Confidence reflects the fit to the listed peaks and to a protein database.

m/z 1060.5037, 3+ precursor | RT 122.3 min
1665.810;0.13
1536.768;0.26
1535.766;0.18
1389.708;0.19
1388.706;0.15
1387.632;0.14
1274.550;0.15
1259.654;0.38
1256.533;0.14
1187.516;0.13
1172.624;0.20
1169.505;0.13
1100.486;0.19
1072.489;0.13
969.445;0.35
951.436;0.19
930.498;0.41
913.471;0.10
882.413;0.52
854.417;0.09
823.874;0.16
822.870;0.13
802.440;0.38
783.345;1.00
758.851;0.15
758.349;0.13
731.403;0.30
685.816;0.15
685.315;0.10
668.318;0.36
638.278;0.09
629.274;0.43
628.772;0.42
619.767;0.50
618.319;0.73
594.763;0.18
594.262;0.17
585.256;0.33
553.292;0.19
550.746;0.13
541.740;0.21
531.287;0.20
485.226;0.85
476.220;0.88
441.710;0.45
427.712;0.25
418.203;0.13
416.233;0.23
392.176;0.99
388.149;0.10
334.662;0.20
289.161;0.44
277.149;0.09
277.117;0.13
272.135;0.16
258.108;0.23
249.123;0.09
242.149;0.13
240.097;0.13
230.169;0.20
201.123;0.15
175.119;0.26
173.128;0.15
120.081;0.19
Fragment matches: y1 at 175.119, y2 at 289.161, y3 at 418.203, y4 at 531.287, y5 at 618.319, y6 at 731.403, y7 at 802.440, y8 at 930.498, y10 at 1172.624, y11 at 1259.654, y12 at 1388.706, y13 at 1535.766, b2 at 416.233, b3 at 553.292, b3++ at 277.149, b4 at 668.318, b4++ at 334.662, b5 at 783.345, b5++ at 392.176, b6 at 882.413, b6++ at 441.710, b7 at 969.445, b7++ at 485.226, b8 at 1100.486, b8++ at 550.746, b9 at 1187.516, b9++ at 594.262, b10 at 1274.550, b11 at 1387.632, b12++ at 758.349, b13++ at 822.870, y2-NH3 at 272.135, y8-NH3 at 913.471, b7-H2O at 951.436, b7-H2O++ at 476.220, b8-H2O++ at 541.740, b9-H2O at 1169.505, b9-H2O++ at 585.256, b10-H2O at 1256.533, b10-H2O++ at 628.772, b11-H2O++ at 685.315, a6 at 854.417, a8 at 1072.489, SL-CO internal at 173.128, SL internal at 201.123, QE-H2O internal at 240.097, LQ internal at 242.149, EF-CO internal at 249.123, QE internal at 258.108, EF internal at 277.117, immonium F at 120.081, intact tag at 230.169, b9++ 13C at 594.763, b10-H2O++ 13C at 629.274, b11-H2O++ 13C at 685.816, b12++ 13C at 758.851, y12 13C at 1389.708, y13 13C at 1536.768
Putative peptide: [+229.1629]-GEHDDVSMSSLQEFESLEQAISLENR
How sure: firm, 99%
Mods: a TMT 6/10/11-plex tag on the N-terminus
Molecular formula: C130[13C]4H212N35[15N]O51S
Calculated monoisotopic mass: 3178.4927 Da
Mass error: -1.1 ppm
Explained intensity: 93%
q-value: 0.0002
Species: Drosophila melanogaster
Precursor neutral mass: 3178.489 Da
Order not shown by the fragments: G1-E2, L17-E18

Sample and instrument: The material is from Drosophila melanogaster. Experimental condition: run type: fraction series; strain: w1118; material: thorax (skeletal muscle), male; mixed conditions: age 1 week and 8 weeks; fraction: 2. Digested with trypsin. The spectra come from Orbitrap Fusion, and fragmentation was by HCD.